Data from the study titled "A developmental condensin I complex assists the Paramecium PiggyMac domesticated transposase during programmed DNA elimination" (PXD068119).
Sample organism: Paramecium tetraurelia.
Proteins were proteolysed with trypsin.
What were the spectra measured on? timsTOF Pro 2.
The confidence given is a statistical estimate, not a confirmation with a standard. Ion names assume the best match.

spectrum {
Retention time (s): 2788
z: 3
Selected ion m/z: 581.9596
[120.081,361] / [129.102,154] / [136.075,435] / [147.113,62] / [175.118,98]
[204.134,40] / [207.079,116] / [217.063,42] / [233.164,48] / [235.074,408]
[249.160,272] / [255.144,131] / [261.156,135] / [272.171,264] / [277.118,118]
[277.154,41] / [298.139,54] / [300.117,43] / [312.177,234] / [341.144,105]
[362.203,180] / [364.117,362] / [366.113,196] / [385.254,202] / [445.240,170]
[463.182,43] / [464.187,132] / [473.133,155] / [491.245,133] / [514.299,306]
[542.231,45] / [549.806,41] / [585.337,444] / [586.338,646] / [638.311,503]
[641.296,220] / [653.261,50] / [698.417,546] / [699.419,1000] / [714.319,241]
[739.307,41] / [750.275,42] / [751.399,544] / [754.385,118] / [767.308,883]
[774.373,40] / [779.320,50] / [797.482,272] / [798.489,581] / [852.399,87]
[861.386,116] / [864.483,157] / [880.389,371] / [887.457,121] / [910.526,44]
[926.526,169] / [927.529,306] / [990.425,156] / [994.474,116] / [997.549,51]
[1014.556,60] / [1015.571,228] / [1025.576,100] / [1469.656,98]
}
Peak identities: 147.113 is y1 +K; 261.156 is y2 +N; 362.203 is y3 +T; 491.245 is y4 +E; 638.311 is y5 +F; 751.399 is y6 +I; 864.483 is y7 +L; 653.261 is b5; 767.308 is b6 +N; 880.389 is b7 +L; 129.102 is y1-H2O; 750.275 is b6-NH3; 739.307 is a6; 852.399 is a7; 120.081 is Imm-F
Call: SQEH(+57.02)NNLLIFETNK (doubtful, 35%); SQE(+57.02)HNNLLIFETNK (doubtful, 20%); (+57.02)-SQEHNNLLIFETNK (doubtful, 15%)